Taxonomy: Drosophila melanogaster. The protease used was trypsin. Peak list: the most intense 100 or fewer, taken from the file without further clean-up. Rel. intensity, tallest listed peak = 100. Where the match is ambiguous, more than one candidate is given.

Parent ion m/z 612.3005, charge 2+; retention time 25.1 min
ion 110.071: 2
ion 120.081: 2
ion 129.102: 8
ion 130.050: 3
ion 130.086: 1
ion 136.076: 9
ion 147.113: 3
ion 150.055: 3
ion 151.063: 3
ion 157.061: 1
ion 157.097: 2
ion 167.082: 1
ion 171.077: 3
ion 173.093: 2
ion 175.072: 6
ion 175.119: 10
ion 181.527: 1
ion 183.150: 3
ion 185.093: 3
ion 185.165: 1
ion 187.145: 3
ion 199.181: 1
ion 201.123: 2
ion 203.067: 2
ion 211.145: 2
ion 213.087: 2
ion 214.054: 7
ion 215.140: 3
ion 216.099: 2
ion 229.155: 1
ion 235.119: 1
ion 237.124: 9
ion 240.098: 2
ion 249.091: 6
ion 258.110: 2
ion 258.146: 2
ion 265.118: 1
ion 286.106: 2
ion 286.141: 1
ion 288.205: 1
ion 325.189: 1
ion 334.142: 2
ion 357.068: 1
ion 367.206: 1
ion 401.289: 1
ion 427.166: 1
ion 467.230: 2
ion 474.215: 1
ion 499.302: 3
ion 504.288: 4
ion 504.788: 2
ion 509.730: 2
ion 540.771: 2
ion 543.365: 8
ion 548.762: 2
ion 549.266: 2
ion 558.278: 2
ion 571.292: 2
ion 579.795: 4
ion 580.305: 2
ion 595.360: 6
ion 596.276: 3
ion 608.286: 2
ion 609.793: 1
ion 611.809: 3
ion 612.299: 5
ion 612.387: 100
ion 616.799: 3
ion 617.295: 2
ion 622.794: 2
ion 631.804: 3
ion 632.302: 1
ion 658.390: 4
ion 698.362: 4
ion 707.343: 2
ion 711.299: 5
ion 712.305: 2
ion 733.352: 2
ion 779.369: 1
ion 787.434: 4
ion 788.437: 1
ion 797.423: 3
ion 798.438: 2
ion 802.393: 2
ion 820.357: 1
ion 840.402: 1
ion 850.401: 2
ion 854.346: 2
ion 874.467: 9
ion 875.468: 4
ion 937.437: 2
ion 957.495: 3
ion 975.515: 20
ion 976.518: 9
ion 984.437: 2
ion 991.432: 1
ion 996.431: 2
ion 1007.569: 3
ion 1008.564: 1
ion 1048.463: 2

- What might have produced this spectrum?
  1. TM[+15.9949]TSEDAAILR - 99%

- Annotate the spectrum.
  y_1 = 175.119; y_2 = 288.205; y_3 = 401.289; y_5 = 543.365; y_6 = 658.390; y_7 = 787.434; y_8 = 874.467; y_9 = 975.515; b_2 = 249.091; b_2-CH4SO = 185.093; b_3-CH4SO = 286.141; p-CH4SO++ = 580.305; p++ = 612.299; internal DAA = 258.110; y_7 isotope = 788.437; y_8 isotope = 875.468; y_9 isotope = 976.518